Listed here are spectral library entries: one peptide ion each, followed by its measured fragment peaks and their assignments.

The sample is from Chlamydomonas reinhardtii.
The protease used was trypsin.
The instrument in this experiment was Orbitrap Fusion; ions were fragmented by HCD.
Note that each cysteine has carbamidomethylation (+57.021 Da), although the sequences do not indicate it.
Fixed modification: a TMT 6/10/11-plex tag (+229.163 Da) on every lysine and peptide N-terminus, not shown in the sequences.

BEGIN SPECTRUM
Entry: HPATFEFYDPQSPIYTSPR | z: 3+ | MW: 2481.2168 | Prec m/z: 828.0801
       m/e Relative % annotation
    115.09          6
    120.08         25      imm F
    136.08         16      imm Y
    159.09          5
    173.48         20
    226.12         18    int. PQ
    230.17         13    tag ion
    249.12          6    int. TF
    272.17          9         y2
    301.21          6
    309.68         13   b4-H2O++
    313.15         12   int. PQS
    367.23         30         b1
    376.28         14
    402.26          6
    442.75         10
    445.30         11
    456.74         43       b6++
    460.25          6         y4
    514.79         11
    516.28          7
    530.28         10       b7++
    535.32         13         b3
    572.30          7
    573.30          9      y10++
    586.30          7
    618.36          6     b4-H2O
    623.32         19         y5
    636.37         16         b4
    661.37          8
    668.28          8
    669.32         10       b9++
    679.39         10
    700.73         14
    706.03          6
    708.05         12
    708.38         21
    736.40          7         y6
    751.31          6
    755.45          6
    783.44         11         b5
    788.44          8
    792.45         12
    796.11         10
    801.12          6
    833.45         64         y7
    847.47          6
    884.47          7
    900.00          6
    912.48         36         b6
    920.48         50         y8
    954.50          6
    966.49          6
    971.42          8
   1031.53         13     y9-NH3
   1048.06          5
   1048.54         19         y9
   1059.55         21         b7
   1060.54          7
   1128.59          6
   1145.60        100        y10
   1222.61          7         b8
   1260.63         16        y11
   1337.64         35         b9
END SPECTRUM
ID confidence: 0.99

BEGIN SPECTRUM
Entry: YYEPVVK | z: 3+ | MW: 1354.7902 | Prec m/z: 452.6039
       m/e Relative % annotation
    102.06          5      imm E
    115.09          3
    136.08          5      imm Y
    143.08          3
    169.13         10 int. PV-CO
    173.15          1
    173.48          4
    175.12          2
    197.13          4    int. PV
    210.02          2
    214.12          1
    230.17         13    tag ion
    248.18          2
    264.65          2
    272.69          2
    276.17          2
    297.15          2
    336.24          3       y4++
    343.18          1
    365.24          4         a1
    375.27          2
    376.28         45         y1
    393.23         17         b1
    447.31          2
    471.82          2
    472.29          6
    474.34          4
    475.34         79         y2
    489.36          3
    497.33          2
    514.37          1
    522.30          1
    528.30          5         a2
    529.31          1
    544.37          3
    555.30          1
    556.30         37         b2
    571.36          3
    574.41         11         y3
    599.37          1
    657.35         14         a3
    667.33          3     b3-H2O
    671.47          6         y4
    672.41          3
    673.41          3
    684.34          3
    685.34        100         b3
    731.50          2
    743.44          5
    747.50          1
    782.39          6         b4
    835.45          1
    853.47          4         a5
    863.46          1     b5-H2O
    881.46          7         b5
END SPECTRUM
ID confidence: 0.99

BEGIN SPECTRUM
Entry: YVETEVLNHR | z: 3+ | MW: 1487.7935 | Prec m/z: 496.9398
       m/e Relative % annotation
    102.06         19      imm E
    110.07         25      imm H
    120.08         14
    159.09          6
    173.47         11
    175.12         41         y1
    200.14         10
    213.09          5 int. ET-H2O
    230.17         35    tag ion
    231.10          5    int. ET
    232.66          6
    270.16          8       y4++
    312.18         15         y2
    319.69          6       y5++
    352.69          7
    358.21          5
    365.24          5         a1
    376.28         18
    393.23         28         b1
    409.20         12     y3-NH3
    426.22         59         y3
    433.30          7
    464.31          8         a2
    466.24          6
    473.33          5
    475.80         33
    488.79         10
    489.36          8
    490.25          5   y8-H2O++
    490.58          9
    492.31         55         b2
    499.34          5
    522.28         10     y4-NH3
    531.30         11
    539.31        100         y4
    542.33          5
    567.29         16
    593.36          9
    599.37          5
    602.45          6
    620.35          5
    621.35         78         b3
    638.37         62         y5
    670.40          7
    678.37          7
    691.41          6
    694.40          6         a4
    696.35          8
    697.36          5
    704.38         32     b4-H2O
    721.40          8
    722.39         44         b4
    749.41         11     y6-H2O
    767.42         28         y6
    783.39          9
    823.44         17         a5
    833.43         14     b5-H2O
    836.46         11
    837.46         17
    838.48         11
    850.44          5
    851.44         89         b5
    868.47         17         y7
    950.50         18         b6
END SPECTRUM
ID confidence: 0.99

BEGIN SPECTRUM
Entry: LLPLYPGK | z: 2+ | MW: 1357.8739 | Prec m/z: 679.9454
       m/e Relative % annotation
    120.08          8
    136.08         12      imm Y
    173.15          5
    173.46          8
    173.48          7
    175.12          4
    211.15          4    int. LP
    215.10          3
    228.41          3
    230.17         43    tag ion
    248.18          5
    250.06          3
    295.96          4
    315.26         18         a1
    337.15          3
    342.27          4
    343.25         54         b1
    376.28         23         y1
    420.28         22
    421.29          4
    428.35         10         a2
    433.30          5         y2
    456.34         61         b2
    473.33          9
    487.30          3
    489.36          5
    508.71          4
    528.23          4
    530.35         72         y3
    559.34          7
    566.09          4
    580.19          7
    586.42         16
    638.48          4         a4
    666.47         14         b4
    683.45          4
    692.42          4
    693.41         20         y4
    700.46         14
    723.49          4
    749.43          8
    762.33          4
    790.32         15
    801.52          3
    802.48          5
    803.46          3
    806.49          7         y5
    813.54          6
    814.54          9
    829.54         18         b5
    835.48          5
    903.55        100         y6
    933.50          3
    936.15          4
    941.01          4
    952.16          4
    953.39          6
    987.67          3
   1016.63         17         y7
   1129.71          6
   1200.69          7
   1202.68          6
   1203.69          9
   1204.76         44
END SPECTRUM
ID confidence: 0.99